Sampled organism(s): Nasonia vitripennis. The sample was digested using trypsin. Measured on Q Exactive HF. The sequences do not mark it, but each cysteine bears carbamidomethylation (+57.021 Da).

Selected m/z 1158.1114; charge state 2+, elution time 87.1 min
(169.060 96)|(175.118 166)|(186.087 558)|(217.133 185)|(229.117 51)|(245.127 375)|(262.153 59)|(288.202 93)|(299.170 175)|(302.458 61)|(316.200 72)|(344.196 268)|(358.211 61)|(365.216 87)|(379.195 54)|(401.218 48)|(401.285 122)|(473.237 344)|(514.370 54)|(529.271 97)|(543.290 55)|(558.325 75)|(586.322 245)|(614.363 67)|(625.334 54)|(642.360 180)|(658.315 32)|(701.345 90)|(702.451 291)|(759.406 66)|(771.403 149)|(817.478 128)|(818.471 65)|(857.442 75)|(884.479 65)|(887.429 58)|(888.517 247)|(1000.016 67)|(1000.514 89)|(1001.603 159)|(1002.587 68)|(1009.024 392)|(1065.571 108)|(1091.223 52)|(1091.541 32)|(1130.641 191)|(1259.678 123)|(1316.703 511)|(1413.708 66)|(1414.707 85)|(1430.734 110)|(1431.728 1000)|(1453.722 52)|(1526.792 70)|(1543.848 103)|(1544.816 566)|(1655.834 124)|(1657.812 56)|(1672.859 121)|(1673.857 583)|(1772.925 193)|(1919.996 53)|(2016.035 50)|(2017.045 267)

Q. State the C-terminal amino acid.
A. Arginine, symbol R.

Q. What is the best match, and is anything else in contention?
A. GQLPFVELN[Deamidated]GEEIADSTIILR
Match confidence: 99%

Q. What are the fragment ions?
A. {"1431.728": "y13", "1673.857": "y15", "1544.816": "y14", "186.087": "b2", "1316.703": "y12", "1009.024": "y18^2", "245.127": "int PF", "473.237": "int PFVE", "702.451": "y6", "344.196": "int PFV", "2017.045": "y18", "888.517": "y8", "586.322": "int PFVEL", "1772.925": "y16", "1130.641": "y10", "217.133": "int PF-28", "642.360": "b6", "299.170": "b3", "175.118": "y1", "1001.603": "y9", "771.403": "b7", "817.478": "y7", "1655.834": "y15-18", "1259.678": "y11", "401.285": "y3", "1065.571": "y19^2", "169.060": "b2-17", "288.202": "y2", "701.345": "int PFVELN[Deamidated]", "1000.514": "y18-17^2", "1414.707": "y13-17", "1526.792": "y14-18", "614.363": "a6", "1000.016": "y18-18^2", "1413.708": "y13-18", "884.479": "b8", "358.211": "int LPF", "543.290": "b5", "379.195": "b4-17", "625.334": "b6-17", "514.370": "y4", "1919.996": "y17", "229.117": "int VE"}

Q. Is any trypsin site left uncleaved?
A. None were missed.

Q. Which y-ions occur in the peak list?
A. y1, y2, y3, y4, y6, y7, y8, y9, y10, y11, y12, y13, y14, y15, y16, y17, y18 and y19.

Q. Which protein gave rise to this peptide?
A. Failed axon connections (A0A7M7HDJ2), residues 156 to 176; the same sequence is also encoded elsewhere (other genes: 1).